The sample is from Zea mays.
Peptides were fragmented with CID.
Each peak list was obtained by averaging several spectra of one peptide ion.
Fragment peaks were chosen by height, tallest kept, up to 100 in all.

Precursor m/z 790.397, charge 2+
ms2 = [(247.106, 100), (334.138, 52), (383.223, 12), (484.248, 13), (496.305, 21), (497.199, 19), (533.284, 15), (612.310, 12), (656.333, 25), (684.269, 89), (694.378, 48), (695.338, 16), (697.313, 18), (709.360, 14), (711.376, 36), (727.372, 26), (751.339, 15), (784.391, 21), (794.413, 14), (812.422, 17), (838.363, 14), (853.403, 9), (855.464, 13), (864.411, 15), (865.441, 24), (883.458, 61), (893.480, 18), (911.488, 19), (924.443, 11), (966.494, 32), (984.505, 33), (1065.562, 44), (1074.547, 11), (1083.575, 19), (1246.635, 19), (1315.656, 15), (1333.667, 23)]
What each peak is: 247.106 -> y2 +PM | 334.138 -> y3 +S | 497.199 -> y4 +Y | 697.313 -> y6 +TV | 853.403 -> y8 +GV | 924.443 -> y9 +A | 383.223 -> b4 | 496.305 -> b5 +L | 656.333 -> b6 +C[+57.0215] | 727.372 -> b7 +A | 784.391 -> b8 +G | 883.458 -> b9 +V | 984.505 -> b10 +T | 1083.575 -> b11 +V | 1246.635 -> b12 +Y | 1333.667 -> b13 +S | 709.360 -> b7-H2O | 865.441 -> b9-H2O | 966.494 -> b10-H2O | 1065.562 -> b11-H2O | 1315.656 -> b13-H2O | 855.464 -> a9 | 484.248 -> int. PLLC[+57.0215] | 612.310 -> int. PLLC[+57.0215]AG
Likeliest peptide: TAPLLC[+57.0215]AGVTVYSPM
Reliability: 0.99
Alternatives: n/a
Formula: C70H114N16O21S2; Calculated monoisotopic mass: 1578.7786 Da; Cleavages seen: 10 of 14